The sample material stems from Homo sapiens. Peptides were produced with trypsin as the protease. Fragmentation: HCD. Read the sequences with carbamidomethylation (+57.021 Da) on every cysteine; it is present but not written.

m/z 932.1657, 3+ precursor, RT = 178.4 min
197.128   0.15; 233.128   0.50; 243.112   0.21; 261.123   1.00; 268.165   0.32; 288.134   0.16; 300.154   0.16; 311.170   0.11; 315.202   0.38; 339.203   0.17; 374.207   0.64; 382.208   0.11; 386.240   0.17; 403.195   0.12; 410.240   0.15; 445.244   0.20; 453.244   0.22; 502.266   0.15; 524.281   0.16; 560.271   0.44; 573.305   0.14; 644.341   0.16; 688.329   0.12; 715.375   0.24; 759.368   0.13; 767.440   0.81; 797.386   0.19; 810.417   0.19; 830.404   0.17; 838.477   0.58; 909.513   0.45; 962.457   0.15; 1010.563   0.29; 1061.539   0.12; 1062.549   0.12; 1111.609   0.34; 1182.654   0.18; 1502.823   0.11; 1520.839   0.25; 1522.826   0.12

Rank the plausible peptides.
[Acetyl]-AFLADPSAFVAAAPVAAATTAAPAAAAAPAK, probability 99%

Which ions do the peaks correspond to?
261.123	b(2)
767.440	y(9)
374.207	b(3)
838.477	y(10)
233.128	a(2)
909.513	y(11)
560.271	b(5)
315.202	y(3)
1111.609	y(13)
268.165	internal-APV
1010.563	y(12)
1520.839	y(18)
453.244	internal-PAAAAA
243.112	b(2)-H2O
445.244	b(4)
797.386	b(8)-H2O
1182.654	y(14)
386.240	y(4)
339.203	internal-AAPV
300.154	internal-LAD
197.128	internal-PV
502.266	internal-PSAFV
410.240	internal-PVAAA
962.457	b(9)
573.305	internal-PSAFVA
403.195	internal-PSAF
382.208	internal-PAAAA
311.170	internal-AAAP
1502.823	y(18)-H2O

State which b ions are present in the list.
b2, b3, b4, b5 and b9.

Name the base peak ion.
The peak at m/z 261.123 is b(2): the first 2 residues (AF), charge 1+.

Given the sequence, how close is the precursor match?
The deviation from the calculated m/z of 932.1640 is +1.8 ppm.

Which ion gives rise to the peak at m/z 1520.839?
That's y(18) at m/z 1520.839, in other words the last 18 residues (PVAAATTAAPAAAAAPAK), charge 1+.